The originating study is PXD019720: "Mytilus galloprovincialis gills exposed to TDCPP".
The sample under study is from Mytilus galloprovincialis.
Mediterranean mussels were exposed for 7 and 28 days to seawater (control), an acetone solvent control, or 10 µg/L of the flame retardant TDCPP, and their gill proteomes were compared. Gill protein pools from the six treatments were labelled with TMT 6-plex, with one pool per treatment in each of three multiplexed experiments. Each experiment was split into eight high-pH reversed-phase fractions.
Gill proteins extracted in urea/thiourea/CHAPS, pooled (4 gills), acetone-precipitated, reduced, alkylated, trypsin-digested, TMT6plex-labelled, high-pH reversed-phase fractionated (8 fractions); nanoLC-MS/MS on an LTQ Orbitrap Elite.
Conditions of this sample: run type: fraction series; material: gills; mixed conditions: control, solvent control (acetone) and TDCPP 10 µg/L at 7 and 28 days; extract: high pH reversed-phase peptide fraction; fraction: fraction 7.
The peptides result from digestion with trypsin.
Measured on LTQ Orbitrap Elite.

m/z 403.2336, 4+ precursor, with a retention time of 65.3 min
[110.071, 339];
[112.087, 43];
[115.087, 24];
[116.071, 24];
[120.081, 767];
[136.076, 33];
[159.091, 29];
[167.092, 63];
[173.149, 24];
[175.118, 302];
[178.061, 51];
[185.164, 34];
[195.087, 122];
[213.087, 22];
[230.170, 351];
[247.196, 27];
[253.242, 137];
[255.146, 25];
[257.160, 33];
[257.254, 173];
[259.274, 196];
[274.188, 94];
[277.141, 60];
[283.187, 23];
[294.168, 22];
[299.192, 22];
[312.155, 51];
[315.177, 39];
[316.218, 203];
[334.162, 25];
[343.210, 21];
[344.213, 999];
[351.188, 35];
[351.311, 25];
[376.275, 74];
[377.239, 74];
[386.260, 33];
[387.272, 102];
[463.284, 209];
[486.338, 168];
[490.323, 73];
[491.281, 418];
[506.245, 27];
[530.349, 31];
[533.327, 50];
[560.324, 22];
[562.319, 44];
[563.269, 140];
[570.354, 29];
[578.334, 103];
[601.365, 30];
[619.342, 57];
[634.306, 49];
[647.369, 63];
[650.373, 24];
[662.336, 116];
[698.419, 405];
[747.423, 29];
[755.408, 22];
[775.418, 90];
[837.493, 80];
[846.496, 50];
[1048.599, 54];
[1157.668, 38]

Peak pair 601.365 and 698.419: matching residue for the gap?
Observed difference: 97.054. Matching residue: proline (P). Residue mass: 97.053.

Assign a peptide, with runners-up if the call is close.
[TMT6plex]-NFAGHRPDVLVR - near certain, 99%

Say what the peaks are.
H immonium	110.07
R-17 immonium	112.09
F immonium	120.08
int. GH-28	167.09
y1	175.12
int. GH	195.09
int. PD	213.09
tag ion	230.17
y2-17	257.16
y2	274.19
int. HR	294.17
int. PDV	312.16
a1	316.22
b1	344.21
int. GHR	351.19
y3	387.27
a2	463.28
y4	486.34
b2	491.28
int. HRPD	506.25
y10^2+	560.32
b3	562.32
y5	601.37
b4	619.34
y6	698.42
y7-17	837.49
y9	1048.60

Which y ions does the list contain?
y1, y2, y3, y4, y5, y6, y9 and y10.

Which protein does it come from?
Uncharacterized protein (MGAL_10B021315, A0A8B6DQ74), residues 53 to 64.

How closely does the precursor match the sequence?
Error +0.1 ppm vs. calculated m/z 403.2336.